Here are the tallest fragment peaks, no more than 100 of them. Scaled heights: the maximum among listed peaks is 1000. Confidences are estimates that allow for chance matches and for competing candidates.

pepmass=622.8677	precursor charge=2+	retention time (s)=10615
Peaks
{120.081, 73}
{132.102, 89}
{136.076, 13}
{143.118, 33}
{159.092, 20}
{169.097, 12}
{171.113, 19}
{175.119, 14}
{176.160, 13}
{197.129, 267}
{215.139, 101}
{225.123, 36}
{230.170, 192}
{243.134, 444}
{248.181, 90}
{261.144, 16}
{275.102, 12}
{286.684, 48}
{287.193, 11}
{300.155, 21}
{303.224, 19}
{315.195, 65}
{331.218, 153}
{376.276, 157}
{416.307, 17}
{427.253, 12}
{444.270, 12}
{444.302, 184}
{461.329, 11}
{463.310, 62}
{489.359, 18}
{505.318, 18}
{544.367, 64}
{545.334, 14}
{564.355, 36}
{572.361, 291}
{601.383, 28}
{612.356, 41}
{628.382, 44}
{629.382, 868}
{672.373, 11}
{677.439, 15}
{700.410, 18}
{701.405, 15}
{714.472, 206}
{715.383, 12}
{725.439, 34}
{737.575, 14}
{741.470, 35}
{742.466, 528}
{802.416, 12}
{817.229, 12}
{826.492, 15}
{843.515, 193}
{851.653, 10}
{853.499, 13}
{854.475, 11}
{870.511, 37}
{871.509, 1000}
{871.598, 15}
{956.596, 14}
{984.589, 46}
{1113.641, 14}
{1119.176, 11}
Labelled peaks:
y1: 132.10
y2: 261.14
b1: 331.22
b2: 444.30
b3: 572.36
b4: 629.38
b5: 742.47
b6: 871.51
b7: 984.59
b8: 1113.64
y2-H2O: 243.13
b4-NH3: 612.36
b5-NH3: 725.44
b6-H2O: 853.50
b6-NH3: 854.48
a1: 303.22
a2: 416.31
a3: 544.37
a4: 601.38
a5: 714.47
a6: 843.52
a7: 956.60
int. GL-CO: 143.12
int. GL: 171.11
int. GLE: 300.16
cleaved tag: 230.17
Proposed peptide: (+229.16)-TLQGLEIEL (prob. 0.65); alternatively (+229.16)-TIQGLEIEL (prob. 0.30)

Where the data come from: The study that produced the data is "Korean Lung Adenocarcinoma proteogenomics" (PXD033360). organism=Homo sapiens. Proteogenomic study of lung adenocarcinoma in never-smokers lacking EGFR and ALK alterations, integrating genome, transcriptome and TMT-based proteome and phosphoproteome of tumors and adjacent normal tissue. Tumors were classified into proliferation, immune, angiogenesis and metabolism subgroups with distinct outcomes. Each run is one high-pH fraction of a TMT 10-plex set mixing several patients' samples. The enzyme used for digestion was trypsin. The instrument was Q Exactive, and the fragmentation method was HCD.